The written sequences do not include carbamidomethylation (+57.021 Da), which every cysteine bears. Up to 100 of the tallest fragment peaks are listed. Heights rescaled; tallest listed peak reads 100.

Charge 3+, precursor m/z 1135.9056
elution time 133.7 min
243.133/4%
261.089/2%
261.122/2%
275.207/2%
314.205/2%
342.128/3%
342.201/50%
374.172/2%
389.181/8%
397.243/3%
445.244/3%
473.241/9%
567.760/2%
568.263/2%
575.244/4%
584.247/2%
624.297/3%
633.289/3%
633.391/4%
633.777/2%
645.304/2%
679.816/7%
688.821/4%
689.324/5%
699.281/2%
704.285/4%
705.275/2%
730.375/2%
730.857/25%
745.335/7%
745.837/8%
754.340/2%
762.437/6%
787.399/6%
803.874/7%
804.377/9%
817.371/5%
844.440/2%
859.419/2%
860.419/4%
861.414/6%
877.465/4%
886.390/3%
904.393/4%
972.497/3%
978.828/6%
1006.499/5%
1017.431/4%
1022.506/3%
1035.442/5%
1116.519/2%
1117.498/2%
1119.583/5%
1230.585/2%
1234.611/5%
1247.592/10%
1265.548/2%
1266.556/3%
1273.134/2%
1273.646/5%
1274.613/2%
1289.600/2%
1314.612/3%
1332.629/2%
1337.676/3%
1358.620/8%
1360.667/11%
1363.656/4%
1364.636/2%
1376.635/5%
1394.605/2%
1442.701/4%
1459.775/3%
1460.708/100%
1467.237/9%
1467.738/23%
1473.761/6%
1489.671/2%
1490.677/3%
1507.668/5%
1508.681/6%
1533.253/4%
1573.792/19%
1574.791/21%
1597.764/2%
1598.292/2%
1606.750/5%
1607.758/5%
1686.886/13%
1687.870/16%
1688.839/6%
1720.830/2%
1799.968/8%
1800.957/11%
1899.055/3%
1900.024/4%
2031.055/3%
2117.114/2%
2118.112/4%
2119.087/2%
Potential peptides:
1. VLEMPYQGEELSMVILLPEDIEDESTGLKK, probability 0.99
PTMs: none | Chemical formula: C150H245N33O52S2 | Calculated monoisotopic mass: 3404.6983 Da | Mass error: -1.0 ppm | Matched intensity: 67% | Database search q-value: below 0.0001 | From protein: Leukocyte elastase inhibitor (Serpinb1, G3GWX6) | Species: Cricetulus griseus | Precursor neutral mass: 3404.695 Da
Identified fragments: 1460.708 [y13] | 342.201 [b3] | 730.857 [y13++] | 1467.738 [y26++ isotope] | 1574.791 [y14 isotope] | 1573.792 [y14] | 1686.886 [y15] | 1800.957 [y16 isotope] | 1467.237 [y26++] | 473.241 [b4] | 389.181 [PYQ internal] | 1358.620 [b12-H2O] | 1799.968 [y16] | 762.437 [y7] | 1508.681 [b13 isotope] | 787.399 [y14++] | 861.414 [b7] | 1607.758 [b14 isotope] | 1507.668 [b13] | 1119.583 [y10] | 1273.646 [y23++ isotope] | 1006.499 [y9] | 1234.611 [y11] | 1606.750 [b14] | 1376.635 [b12] | 243.133 [LE internal] | 1442.701 [y13-H2O] | 704.285 [PYQGEE internal] | 1363.656 [y12] | 575.244 [PYQGE internal] | 2118.112 [y19 isotope] | 877.465 [y8] | 633.391 [y6] | 1490.677 [b13-H2O isotope] | 342.128 [PED internal] | 445.244 [a4] | 1289.600 [b11] | 1489.671 [b13-H2O] | 2117.114 [y19] | 261.089 [EM internal] | 261.122 [PY internal] | 275.207 [y2] | 374.172 [LEM internal] | 314.205 [a3] | 1273.134 [y23++] | 699.281 [PEDIED internal]

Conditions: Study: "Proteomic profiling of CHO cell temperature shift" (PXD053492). The sample under study is from Cricetulus griseus. Experimental condition: strain: CHO-K1 (monoclonal antibody producing); material: cells; medium: SFM-II; treatment: temperature shift to 31 °C. Proteolysis: trypsin. Instrument = Orbitrap Eclipse; fragmentation = HCD.